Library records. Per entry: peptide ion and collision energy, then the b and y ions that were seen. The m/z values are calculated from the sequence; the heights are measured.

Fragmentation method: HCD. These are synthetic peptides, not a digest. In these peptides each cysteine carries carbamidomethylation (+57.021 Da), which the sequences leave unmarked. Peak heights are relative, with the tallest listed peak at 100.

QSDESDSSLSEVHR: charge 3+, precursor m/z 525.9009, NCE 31
175.119 16 y1
206.127 4 y3++
216.098 16 b2
270.648 2 y4++
312.178 18 y2
314.164 14 y5++
370.706 9 y6++
411.246 21 y3
414.222 6 y7++
457.738 13 y8++
515.252 8 y9++
540.289 24 y4
558.768 25 y10++
623.289 5 y11++
627.321 100 y5
662.226 2 b6
724.318 4 y13++
740.405 22 y6
827.437 12 y7
836.290 2 b8
914.469 8 y8
1029.496 2 y9
1116.528 3 y10

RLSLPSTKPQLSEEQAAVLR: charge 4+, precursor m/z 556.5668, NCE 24
175.119 5 y1
194.139 2 y3++
229.658 5 y4++
265.176 8 y5++
270.192 1 b2
284.184 2 b5++
288.203 25 y2
329.206 8 y6++
357.224 5 b3
387.271 42 y3
393.727 2 y7++
436.926 4 b12+++
442.272 4 b8++
458.309 90 y4
470.309 41 b4
479.940 2 b13+++
522.954 16 b14+++
529.346 100 y5
554.827 11 b10++
565.641 6 b15+++
567.361 1 b5
585.320 3 y16+++
589.320 14 b16+++
611.369 33 b11++
612.999 1 b17+++
654.393 4 b6
654.885 24 b12++
657.404 32 y6
719.407 70 b13++
755.441 10 b7
783.928 62 b14++
785.433 7 y14++
786.447 10 y7
847.957 36 b15++
877.476 2 y16++
883.476 8 b16++
915.489 4 y8
918.994 3 b17++
1002.521 1 y9

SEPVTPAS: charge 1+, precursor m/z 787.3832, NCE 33
177.087 5 y2
217.082 12 b2
274.140 100 y3
314.135 16 b3
375.187 54 y4
413.203 11 b4
514.251 19 b5
571.309 31 y6

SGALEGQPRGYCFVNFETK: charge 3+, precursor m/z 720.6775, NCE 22
145.061 12 b2
216.098 40 b3
248.160 3 y2
329.182 19 b4
458.225 18 b5
515.246 2 b6
558.775 1 b11++
638.314 3 y5
638.791 2 b12++
643.305 8 b7
712.325 5 b13++
737.383 3 y6
759.364 45 y12++
823.393 9 y13++
851.904 100 y14++
884.451 3 y7
916.425 96 y15++
972.967 36 y16++
1008.486 6 y17++
1036.997 1 y18++
1044.482 2 y8

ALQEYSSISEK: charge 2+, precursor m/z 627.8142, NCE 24
147.113 5 y1
185.128 48 b2
276.155 5 y2
313.187 35 b3
363.187 27 y3
407.203 9 y7++
442.230 21 b4
476.271 7 y4
535.754 100 y9++
563.304 20 y5
592.296 15 y10++
605.293 8 b5
650.336 48 y6
692.325 2 b6
813.399 52 y7
942.441 71 y8
1070.500 45 y9

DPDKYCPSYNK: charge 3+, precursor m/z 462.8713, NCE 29
147.113 13 y1
213.087 11 b2
256.129 1 y4++
261.156 18 y2
304.656 34 y5++
328.114 5 b3
384.671 5 y6++
390.155 6 b6++
424.219 23 y3
456.209 6 b4
511.251 30 y4
530.250 13 y8++
563.729 3 b9++
587.763 39 y9++
608.304 100 y5
619.272 11 b5
636.290 17 y10++
768.334 13 y6
779.303 8 b6
931.398 14 y7

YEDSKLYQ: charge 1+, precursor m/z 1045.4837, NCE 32
147.076 7 y1
293.113 31 b2
310.140 8 y2
408.140 34 b3
495.172 15 b4
551.319 9 y4
623.267 32 b5
638.351 13 y5
736.351 100 b6
899.415 35 b7

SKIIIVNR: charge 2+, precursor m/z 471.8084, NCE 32
175.119 13 y1
216.134 47 b2
289.162 4 y2
329.218 25 b3
388.230 14 y3
428.292 5 y7++
442.302 6 b4
501.314 43 y4
555.386 1 b5
614.398 100 y5
727.482 97 y6

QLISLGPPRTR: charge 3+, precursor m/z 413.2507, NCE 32
175.119 6 y1
242.150 2 b2
276.167 2 y2
313.690 9 y5++
342.201 32 y6++
398.743 23 y7++
442.266 100 b4
498.801 71 y9++
529.320 3 y4
555.350 9 b5
626.373 3 y5
683.395 6 y6
796.479 1 y7
883.511 2 y8

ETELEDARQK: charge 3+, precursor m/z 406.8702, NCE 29
147.113 15 y1
216.140 6 y3++
231.098 16 b2
251.658 83 y4++
275.171 2 y2
309.172 52 y5++
373.693 83 y6++
430.235 100 y7++
431.272 12 y3
494.757 34 y8++
502.310 56 y4
545.280 9 y9++
617.337 80 y5
746.379 66 y6
859.463 12 y7

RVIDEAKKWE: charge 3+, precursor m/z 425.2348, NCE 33
148.060 24 y1
256.177 23 b2
331.187 25 y5++
334.140 11 y2
369.261 24 b3
395.708 3 y6++
462.235 20 y3
470.782 8 b8++
484.288 100 b4
563.822 6 b9++
590.330 17 y4
613.330 48 b5
661.367 7 y5
684.367 16 b6
812.462 19 b7

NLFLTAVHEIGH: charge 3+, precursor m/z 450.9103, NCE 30
156.077 45 y1
213.098 36 y2
228.134 35 b2
296.646 35 y5++
326.182 21 y3
346.180 22 y6++
375.203 14 b3
381.698 29 y7++
432.222 100 y8++
488.764 57 y9++
562.298 32 y10++
592.284 68 y5
691.352 26 y6
762.389 27 y7
863.437 60 y8